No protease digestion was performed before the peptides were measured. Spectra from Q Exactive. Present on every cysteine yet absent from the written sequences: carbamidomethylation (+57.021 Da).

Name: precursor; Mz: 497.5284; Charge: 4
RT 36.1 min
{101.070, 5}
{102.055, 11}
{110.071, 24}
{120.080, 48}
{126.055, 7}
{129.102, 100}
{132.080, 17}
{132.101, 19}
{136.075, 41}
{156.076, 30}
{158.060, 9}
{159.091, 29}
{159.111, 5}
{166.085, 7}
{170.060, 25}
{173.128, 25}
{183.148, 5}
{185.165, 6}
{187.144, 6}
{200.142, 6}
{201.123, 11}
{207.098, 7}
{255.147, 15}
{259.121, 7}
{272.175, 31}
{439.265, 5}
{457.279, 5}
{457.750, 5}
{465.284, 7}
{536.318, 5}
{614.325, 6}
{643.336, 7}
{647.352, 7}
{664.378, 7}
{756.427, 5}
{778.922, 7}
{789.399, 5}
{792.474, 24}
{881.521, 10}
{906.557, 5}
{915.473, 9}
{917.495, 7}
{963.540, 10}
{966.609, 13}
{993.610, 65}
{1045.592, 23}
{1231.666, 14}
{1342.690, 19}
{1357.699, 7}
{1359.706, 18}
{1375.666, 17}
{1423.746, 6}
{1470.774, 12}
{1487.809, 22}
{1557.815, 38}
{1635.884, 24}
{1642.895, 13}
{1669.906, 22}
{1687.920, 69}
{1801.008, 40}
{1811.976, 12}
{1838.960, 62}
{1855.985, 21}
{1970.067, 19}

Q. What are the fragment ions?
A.
y1 +L	132.101
y6	789.399
y7 +K	917.495
y8 +K	1045.592
y10 +AD	1231.666
y11 +Q	1359.706
y12 +K	1487.809
y14 +SL	1687.920
y15 +I	1801.008
b6	756.427
b15	1855.985
y11-NH3	1342.690
y12-NH3	1470.774
y14-H2O	1669.906
b15-NH3	1838.960
a2	272.175
immonium Q	101.070
immonium W	159.091

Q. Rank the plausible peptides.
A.
* WISLKQADKKVRQCNL (99%)

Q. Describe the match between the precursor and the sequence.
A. The expected m/z is 497.5281, making the error +0.6 ppm.

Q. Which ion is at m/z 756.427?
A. At m/z 756.427: b6, corresponding to the first 6 residues (WISLKQ), charge 1+.

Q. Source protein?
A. Bifunctional phosphoribosylaminoimidazole carboxylase/phosphoribosylaminoimidazole succinocarboxamide synthetase (Paics, Q9DCL9), residues 410 to 425.

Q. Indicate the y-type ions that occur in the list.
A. y1, y6, y7, y8, y10, y11, y12, y14 and y15.